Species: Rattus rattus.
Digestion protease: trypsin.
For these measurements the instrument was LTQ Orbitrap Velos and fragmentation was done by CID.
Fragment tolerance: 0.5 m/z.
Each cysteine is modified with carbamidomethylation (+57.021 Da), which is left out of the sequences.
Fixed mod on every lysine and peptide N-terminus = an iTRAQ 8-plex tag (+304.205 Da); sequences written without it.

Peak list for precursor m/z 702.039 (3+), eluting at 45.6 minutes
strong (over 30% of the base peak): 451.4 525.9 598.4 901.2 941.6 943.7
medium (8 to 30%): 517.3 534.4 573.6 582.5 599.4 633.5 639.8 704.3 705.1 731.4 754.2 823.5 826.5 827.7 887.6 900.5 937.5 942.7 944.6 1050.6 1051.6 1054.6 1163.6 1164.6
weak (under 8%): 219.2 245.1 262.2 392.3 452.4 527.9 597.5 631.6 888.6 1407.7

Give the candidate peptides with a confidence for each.
SSSQENLLDEVM(+15.99)K
Est. probability: 0.99

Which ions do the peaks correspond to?
* 392.3 = b1
* 451.4 = y1
* 452.4 = y1+i
* 525.9 = b7²⁺
* 527.9 = y6²⁺
* 573.6 = b8-H2O²⁺
* 582.5 = b8²⁺
* 598.4 = y2
* 599.4 = y2+i
* 639.8 = b9²⁺
* 704.3 = b10²⁺
* 754.2 = b11²⁺
* 823.5 = b5
* 826.5 = y4
* 827.7 = b12²⁺
* 937.5 = b6
* 941.6 = y5
* 942.7 = y5+i
* 1050.6 = b7
* 1051.6 = b7+i
* 1054.6 = y6
* 1163.6 = b8
* 1164.6 = b8+i
* 1407.7 = b10

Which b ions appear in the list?
b1, b5, b6, b7, b8, b9, b10, b11 and b12.

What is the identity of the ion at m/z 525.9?
m/z 525.9 is due to b7²⁺, that is, the first 7 residues (SSSQENL), charge 2+.

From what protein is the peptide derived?
Coiled coil domain containing 88A (Ccdc88a, A0ABK0LW68, Rattus norvegicus), residues 1702 to 1714.